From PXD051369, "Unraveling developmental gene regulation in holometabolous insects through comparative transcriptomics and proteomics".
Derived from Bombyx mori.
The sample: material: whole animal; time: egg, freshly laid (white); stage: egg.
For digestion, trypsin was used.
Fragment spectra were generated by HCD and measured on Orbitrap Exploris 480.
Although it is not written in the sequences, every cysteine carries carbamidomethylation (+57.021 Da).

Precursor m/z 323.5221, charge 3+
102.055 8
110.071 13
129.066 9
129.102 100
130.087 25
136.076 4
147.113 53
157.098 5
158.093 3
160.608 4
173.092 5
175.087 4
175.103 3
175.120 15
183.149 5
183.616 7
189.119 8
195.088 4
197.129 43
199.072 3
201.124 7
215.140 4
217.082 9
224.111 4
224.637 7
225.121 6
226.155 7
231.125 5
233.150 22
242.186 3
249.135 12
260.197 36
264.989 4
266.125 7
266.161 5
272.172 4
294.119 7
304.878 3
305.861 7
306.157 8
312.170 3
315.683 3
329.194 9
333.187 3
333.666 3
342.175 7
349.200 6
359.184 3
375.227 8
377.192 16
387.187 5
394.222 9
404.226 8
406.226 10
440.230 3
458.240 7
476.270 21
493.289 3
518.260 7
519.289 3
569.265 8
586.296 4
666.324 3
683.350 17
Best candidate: KHGAVTDIK - 99%
Formula: C42H73N13O13; Monoisotopic mass: 967.5451 Da; Share of listed intensity explained: 49%; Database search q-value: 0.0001
Fragment matches:
  147.113 y1 +K
  260.197 y2 +I
  375.227 y3 +D
  476.270 y4 +T
  266.161 b2 +KH
  394.222 b4 +GA
  493.289 b5 +V
  129.102 y1-18
  130.087 y1-17
  242.186 y2-18
  249.135 b2-17
  306.157 b3-17
  377.192 b4-17
  266.125 internal HGA
  387.187 internal AVTD
  110.071 immonium H